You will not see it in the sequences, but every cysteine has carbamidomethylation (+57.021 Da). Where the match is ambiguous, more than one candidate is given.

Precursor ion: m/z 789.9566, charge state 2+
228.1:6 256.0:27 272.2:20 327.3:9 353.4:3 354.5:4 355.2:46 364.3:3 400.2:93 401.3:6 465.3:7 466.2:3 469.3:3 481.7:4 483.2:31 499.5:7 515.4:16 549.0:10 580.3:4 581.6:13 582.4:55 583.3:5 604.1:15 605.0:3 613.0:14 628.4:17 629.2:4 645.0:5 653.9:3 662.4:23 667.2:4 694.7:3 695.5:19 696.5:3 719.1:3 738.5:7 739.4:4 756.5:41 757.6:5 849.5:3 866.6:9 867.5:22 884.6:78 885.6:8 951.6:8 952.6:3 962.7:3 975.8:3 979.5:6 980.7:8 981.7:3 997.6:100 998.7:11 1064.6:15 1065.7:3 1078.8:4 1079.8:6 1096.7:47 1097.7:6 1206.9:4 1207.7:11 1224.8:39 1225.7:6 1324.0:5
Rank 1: (fo)-NIVQVIQQLDKPR, 90%
Modified residues: formylation on the N-terminus
Elemental formula: C69H119N21O21
Calculated mass: 1577.8889 Da
Precursor error: +6.1 ppm
Cleavages seen: 11 of 12
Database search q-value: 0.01
Observed mass: 1577.899 Da
Residues whose order the peaks leave open: P12-R13
Ion assignments: 997.6: y8; 400.2: y3; 884.6: y7; 582.4: b5; 1096.7: y9; 355.2: b3; 756.5: y6; 1224.8: y10; 483.2: b4; 256.0: b2; 662.4: y11++; 867.5: y7-NH3; 272.2: y2; 695.5: b6; 628.4: y5; 515.4: y4; 1064.6: b9; 604.1: y10-H2O++; 613.0: y10++; 998.7: y8 M+1; 1207.7: y10-NH3; 549.0: y9++; 327.3: a3; 866.6: y7-H2O; 951.6: b8; 885.6: y7 M+1; 738.5: y6-H2O; 499.5: y8++; 465.3: b4-H2O; 1225.7: y10 M+1; 228.1: a2; 1097.7: y9 M+1; 979.5: y8-H2O; 401.3: y3 M+1; 583.3: b5 M+1; 757.6: y6 M+1; 1078.8: y9-H2O; 629.2: y5 M+1; 1065.7: b9 M+1; 696.5: b6 M+1; 952.6: b8 M+1; 719.1: y12++

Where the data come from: Recorded for this sample: organism: Myxococcus xanthus; strain: DK1622; material: cell envelope. The peptides come from proteins digested with trypsin. Instrument: LTQ Orbitrap Elite; fragmentation: CID. MS2 resolution: low (0.5 m/z tolerance).